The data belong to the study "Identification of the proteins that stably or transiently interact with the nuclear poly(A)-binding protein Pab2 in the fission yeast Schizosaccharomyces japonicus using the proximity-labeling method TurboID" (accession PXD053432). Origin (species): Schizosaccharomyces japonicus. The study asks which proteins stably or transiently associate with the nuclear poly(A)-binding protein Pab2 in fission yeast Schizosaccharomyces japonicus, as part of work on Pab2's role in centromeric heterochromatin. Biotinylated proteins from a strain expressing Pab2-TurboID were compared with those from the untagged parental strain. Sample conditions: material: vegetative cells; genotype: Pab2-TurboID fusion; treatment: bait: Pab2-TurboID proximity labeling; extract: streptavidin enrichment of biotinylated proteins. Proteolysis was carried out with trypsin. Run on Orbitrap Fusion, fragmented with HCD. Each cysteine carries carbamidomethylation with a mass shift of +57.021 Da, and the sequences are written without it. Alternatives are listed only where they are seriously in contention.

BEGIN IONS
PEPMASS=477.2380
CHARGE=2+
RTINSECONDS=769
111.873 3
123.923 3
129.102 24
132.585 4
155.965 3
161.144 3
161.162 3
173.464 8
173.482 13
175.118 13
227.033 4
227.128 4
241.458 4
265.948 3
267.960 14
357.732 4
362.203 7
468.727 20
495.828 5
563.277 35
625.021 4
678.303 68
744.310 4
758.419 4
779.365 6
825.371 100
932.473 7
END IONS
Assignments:
y1 +R	175.12
y5	563.28
y6 +D	678.30
y7 +F	825.37
prec-NH3++	468.73
Candidate peptides: {"KFDSSVDR": "99%"}
Calculated mass: 952.4614 Da
Precursor error: +0.0 ppm
Backbone bonds with an ion: 4 of 7
Organism: Schizosaccharomyces japonicus
Stretches of unproven order: S4-D7